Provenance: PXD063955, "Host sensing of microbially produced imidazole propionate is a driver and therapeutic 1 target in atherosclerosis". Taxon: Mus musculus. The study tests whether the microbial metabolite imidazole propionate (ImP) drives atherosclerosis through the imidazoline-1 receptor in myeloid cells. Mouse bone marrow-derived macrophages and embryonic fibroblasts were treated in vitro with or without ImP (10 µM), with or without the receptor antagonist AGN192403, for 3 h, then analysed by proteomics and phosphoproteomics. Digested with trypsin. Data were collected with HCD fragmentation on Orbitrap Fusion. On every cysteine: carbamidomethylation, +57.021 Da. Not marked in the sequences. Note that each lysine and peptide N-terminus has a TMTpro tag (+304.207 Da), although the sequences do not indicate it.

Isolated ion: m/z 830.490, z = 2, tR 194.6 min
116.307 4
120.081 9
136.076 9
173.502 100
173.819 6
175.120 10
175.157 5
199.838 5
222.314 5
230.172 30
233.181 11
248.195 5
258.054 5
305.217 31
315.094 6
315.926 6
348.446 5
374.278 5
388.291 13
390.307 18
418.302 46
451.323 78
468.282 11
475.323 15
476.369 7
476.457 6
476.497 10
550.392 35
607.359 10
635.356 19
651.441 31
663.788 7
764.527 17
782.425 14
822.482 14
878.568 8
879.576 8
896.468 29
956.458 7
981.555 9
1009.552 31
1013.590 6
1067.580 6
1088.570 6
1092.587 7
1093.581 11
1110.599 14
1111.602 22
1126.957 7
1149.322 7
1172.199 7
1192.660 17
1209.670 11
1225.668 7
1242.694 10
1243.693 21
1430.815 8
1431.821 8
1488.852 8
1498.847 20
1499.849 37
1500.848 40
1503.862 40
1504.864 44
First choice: LGCFNLTVK - confident, 99%
PTMs: only the fixed ones
Monoisotopic mass: 1658.9675 Da
Matched intensity: 44%
Protein: Histone deacetylase 2 (Hdac2, P70288)
Protein positions: 272-280
Annotated peaks:
120.081 → immonium F
305.217 → intact tag
390.307 → a1
418.302 → b1
451.323 → y1
475.323 → b2
550.392 → y2
607.359 → a3
635.356 → b3
651.441 → y3
764.527 → y4
782.425 → b4
878.568 → y5
879.576 → y5 iso1
896.468 → b5
981.555 → a6
1009.552 → b6
1092.587 → b7-18
1093.581 → b7-17
1110.599 → b7
1209.670 → b8
1225.668 → y8-17
1242.694 → y8